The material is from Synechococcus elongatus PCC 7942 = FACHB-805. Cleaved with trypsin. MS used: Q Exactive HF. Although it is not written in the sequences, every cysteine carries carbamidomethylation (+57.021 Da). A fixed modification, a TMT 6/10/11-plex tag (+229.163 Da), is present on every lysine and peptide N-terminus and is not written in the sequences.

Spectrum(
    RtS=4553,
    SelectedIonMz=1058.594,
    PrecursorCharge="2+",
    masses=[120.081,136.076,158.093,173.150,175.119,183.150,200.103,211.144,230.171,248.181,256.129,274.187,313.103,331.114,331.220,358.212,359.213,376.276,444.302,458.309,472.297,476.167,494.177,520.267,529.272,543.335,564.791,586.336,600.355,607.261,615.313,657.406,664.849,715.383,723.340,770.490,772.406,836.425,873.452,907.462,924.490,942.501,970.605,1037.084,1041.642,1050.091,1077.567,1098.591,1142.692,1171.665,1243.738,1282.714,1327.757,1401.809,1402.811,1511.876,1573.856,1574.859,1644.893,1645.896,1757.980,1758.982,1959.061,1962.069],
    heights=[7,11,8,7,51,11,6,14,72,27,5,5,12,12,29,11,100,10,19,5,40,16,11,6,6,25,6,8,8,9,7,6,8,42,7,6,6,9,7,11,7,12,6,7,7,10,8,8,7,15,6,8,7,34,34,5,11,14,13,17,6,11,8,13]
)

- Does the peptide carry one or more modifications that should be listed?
  Nope.

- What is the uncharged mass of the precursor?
  A neutral mass of 2115.173 Da follows from (m/z − 1.00728) × 2.

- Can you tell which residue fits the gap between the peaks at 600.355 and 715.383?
  That is a gap of 115.028, so it matches aspartate (D) (residue mass 115.027).

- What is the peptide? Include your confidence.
  EIAGDGTTTATVLAQAIVR, very strong

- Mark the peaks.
  158.093  y1-NH3
175.119  y1
200.103  internal-AQ
230.171  cleaved tag
274.187  y2
331.220  a1
359.213  b1
444.302  a2
458.309  y4
472.297  b2
543.335  b3
600.355  b4
657.406  y6
715.383  b5
770.490  y7
772.406  b6
873.452  b7
970.605  y9
1041.642  y10
1050.091  parent-NH3++
1142.692  y11
1243.738  y12
1327.757  y13-NH3
1401.809  y14
1402.811  y14 isotope
1573.856  y16
1574.859  y16 isotope
1644.893  y17
1645.896  y17 isotope
1757.980  y18
1758.982  y18 isotope

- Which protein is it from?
  Chaperonin GroEL 2 (groEL2, Q5N3T6, Synechococcus sp.), residues 82 to 100.

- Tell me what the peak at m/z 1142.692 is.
  m/z 1142.692 is due to y11, that is, the last 11 residues (TATVLAQAIVR), charge 1+.